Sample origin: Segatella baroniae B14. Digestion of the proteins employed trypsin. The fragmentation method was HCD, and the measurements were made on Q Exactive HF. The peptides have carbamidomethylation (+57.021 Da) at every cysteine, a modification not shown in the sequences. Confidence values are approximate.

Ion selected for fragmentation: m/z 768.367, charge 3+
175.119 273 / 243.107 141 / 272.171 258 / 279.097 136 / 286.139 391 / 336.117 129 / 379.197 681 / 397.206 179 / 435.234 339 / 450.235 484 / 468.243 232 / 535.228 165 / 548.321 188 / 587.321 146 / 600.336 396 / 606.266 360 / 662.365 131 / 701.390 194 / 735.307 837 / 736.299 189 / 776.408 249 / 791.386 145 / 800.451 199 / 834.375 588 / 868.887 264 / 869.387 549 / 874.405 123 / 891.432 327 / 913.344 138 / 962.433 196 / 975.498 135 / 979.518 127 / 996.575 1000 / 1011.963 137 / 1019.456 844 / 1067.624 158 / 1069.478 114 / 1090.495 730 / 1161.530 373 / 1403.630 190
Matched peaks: 175.119 = y1, 535.228 = y4, 606.266 = y5, 735.307 = y6, 834.375 = y7, 962.433 = y8, 1019.456 = y9, 1090.495 = y10, 1161.530 = y11, 1403.630 = y13, 286.139 = b3
Suggested sequence: GDIVESVTVNQAAGQVEANMDR
Confidence in the match: almost certain
Share of listed intensity explained: 40%
Cleavages seen: 11 of 21
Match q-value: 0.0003
Species: Segatella baroniae
Neutral mass: 2302.079 Da